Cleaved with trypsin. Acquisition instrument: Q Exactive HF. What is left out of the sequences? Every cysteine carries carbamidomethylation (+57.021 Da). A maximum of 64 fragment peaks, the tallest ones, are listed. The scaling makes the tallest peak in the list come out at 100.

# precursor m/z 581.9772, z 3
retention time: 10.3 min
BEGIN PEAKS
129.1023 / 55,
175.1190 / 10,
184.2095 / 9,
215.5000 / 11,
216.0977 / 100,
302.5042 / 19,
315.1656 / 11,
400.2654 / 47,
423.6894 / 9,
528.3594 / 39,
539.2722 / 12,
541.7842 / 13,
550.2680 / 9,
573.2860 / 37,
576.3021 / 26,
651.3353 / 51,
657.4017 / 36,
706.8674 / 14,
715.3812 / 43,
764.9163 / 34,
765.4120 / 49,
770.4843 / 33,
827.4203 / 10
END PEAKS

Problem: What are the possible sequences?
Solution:
1) TNVKNCEQLEKPRK | 99%

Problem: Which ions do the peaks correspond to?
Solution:
129.1023	y1-H2O
216.0977	b2
315.1656	b3
400.2654	y3
423.6894	b7^2
528.3594	y4
576.3021	parent-NH3^3
651.3353	y10^2
657.4017	y5
706.8674	y11-NH3^2
715.3812	y11^2
764.9163	y12^2
765.4120	y12^2 isotope
770.4843	y6